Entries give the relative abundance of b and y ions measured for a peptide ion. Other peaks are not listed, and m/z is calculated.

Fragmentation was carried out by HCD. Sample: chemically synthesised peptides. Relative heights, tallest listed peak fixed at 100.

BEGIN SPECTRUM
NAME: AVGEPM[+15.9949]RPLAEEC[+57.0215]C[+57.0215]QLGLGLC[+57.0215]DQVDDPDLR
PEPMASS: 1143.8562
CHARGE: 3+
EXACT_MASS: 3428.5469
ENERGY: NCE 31
171.113[25%] = b2
175.119[45%] = y1
202.119[1%] = y3++
228.134[25%] = b3
288.203[48%] = y2
357.177[29%] = b4
403.230[3%] = y3
479.235[3%] = y8++
500.283[100%] = y4
615.310[59%] = y5
730.337[42%] = y6
786.870[5%] = y14++
829.405[48%] = y7
854.419[8%] = b8
957.464[12%] = y8
967.503[9%] = b9
1038.540[6%] = b10
1042.982[4%] = b19++
1072.491[29%] = y9
1296.625[18%] = b12
1301.082[7%] = b23++
1337.101[15%] = y23++
1345.605[4%] = y11
1402.627[19%] = y12
1408.130[4%] = b25++
1415.152[6%] = y24++
1456.656[7%] = b13
1572.732[15%] = y14
1616.687[12%] = b14
END SPECTRUM

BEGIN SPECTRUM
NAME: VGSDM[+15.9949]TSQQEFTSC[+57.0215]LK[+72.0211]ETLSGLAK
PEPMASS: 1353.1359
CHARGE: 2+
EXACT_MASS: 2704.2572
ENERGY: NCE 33
147.113[68%] = y1
157.097[24%] = b2
218.150[45%] = y2
331.234[28%] = y3
388.255[54%] = y4
475.287[86%] = y5
588.372[61%] = y6
689.419[100%] = y7
818.462[87%] = y8
950.388[26%] = b9
1018.578[62%] = y9
1131.662[26%] = y10
END SPECTRUM

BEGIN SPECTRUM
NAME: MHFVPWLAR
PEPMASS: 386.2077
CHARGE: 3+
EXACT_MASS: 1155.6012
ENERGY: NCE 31
135.057[1%] = b2++
175.119[40%] = y1
180.124[5%] = y3++
246.156[58%] = y2
269.107[35%] = b2
273.163[2%] = y4++
306.652[1%] = b5++
321.690[8%] = y5++
359.240[100%] = y3
399.691[1%] = b6++
416.175[60%] = b3
515.244[30%] = b4
545.319[36%] = y4
612.296[14%] = b5
642.372[13%] = y5
741.441[2%] = y6
798.376[7%] = b6
888.509[1%] = y7
END SPECTRUM

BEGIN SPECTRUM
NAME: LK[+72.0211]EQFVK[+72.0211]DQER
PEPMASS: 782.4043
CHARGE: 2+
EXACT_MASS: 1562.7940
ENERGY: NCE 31
175.119[36%] = y1
304.162[10%] = y2
314.207[63%] = b2
432.220[22%] = y3
443.250[17%] = b3
547.247[20%] = y4
571.309[3%] = b4
718.377[9%] = b5
725.862[1%] = y10++
747.363[33%] = y5
846.432[29%] = y6
993.500[52%] = y7
1121.559[33%] = y8
1250.601[100%] = y9
1450.717[1%] = y10
END SPECTRUM

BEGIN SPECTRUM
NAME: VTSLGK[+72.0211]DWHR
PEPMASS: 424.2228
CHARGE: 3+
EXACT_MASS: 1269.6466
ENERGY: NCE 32
156.593[1%] = y2++
175.119[52%] = y1
201.123[55%] = b2
249.632[3%] = y3++
288.155[1%] = b3
307.146[2%] = y4++
312.178[26%] = y2
401.239[1%] = b4
407.204[12%] = y5++
435.714[63%] = y6++
458.261[2%] = b5
480.245[1%] = b8++
492.257[48%] = y7++
498.257[29%] = y3
535.773[66%] = y8++
586.296[47%] = y9++
613.284[47%] = y4
658.377[1%] = b6
813.400[14%] = y5
870.422[100%] = y6
983.506[14%] = y7
1070.538[2%] = y8
END SPECTRUM

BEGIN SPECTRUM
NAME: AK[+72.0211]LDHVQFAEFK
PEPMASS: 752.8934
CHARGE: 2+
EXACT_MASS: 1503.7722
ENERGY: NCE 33
147.113[100%] = y1
272.160[58%] = b2
294.181[30%] = y2
385.245[8%] = b3
423.224[7%] = y3
494.261[8%] = y4
500.271[9%] = b4
503.261[4%] = y8++
506.267[12%] = b8++
606.306[4%] = b10++
637.330[15%] = b5
641.329[4%] = y5
717.375[10%] = y11++
736.399[21%] = b6
769.388[8%] = y6
864.457[14%] = b7
868.456[8%] = y7
1005.515[19%] = y8
1011.526[13%] = b8
1082.563[12%] = b9
1211.605[21%] = b10
1233.626[12%] = y10
END SPECTRUM

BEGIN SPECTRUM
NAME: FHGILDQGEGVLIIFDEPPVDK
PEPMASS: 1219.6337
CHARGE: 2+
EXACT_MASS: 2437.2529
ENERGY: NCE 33
147.113[11%] = y1
262.140[11%] = y2
285.135[43%] = b2
342.156[37%] = b3
455.240[15%] = b4
458.261[19%] = y4
555.314[100%] = y5
633.828[3%] = b12++
683.351[8%] = b6
684.356[17%] = y6
799.383[5%] = y7
811.410[5%] = b7
946.452[5%] = y8
1054.495[5%] = b10
1059.536[10%] = y9
1153.564[11%] = b11
1172.620[5%] = y10
1266.648[9%] = b12
1379.732[4%] = b13
1492.816[5%] = b14
END SPECTRUM

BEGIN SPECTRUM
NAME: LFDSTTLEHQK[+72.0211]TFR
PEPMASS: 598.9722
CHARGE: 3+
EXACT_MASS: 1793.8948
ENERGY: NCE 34
175.119[52%] = y1
261.160[19%] = b2
322.187[12%] = y2
376.187[6%] = b3
423.235[17%] = y3
444.738[35%] = y6++
509.259[14%] = y7++
565.801[19%] = y8++
616.325[24%] = y9++
623.351[31%] = y4
666.849[14%] = y10++
710.365[37%] = y11++
751.410[48%] = y5
767.878[50%] = y12++
778.398[13%] = b7
841.413[17%] = y13++
888.469[100%] = y6
1017.511[76%] = y7
1130.595[43%] = y8
1231.643[26%] = y9
1332.691[6%] = y10
1419.723[3%] = y11
END SPECTRUM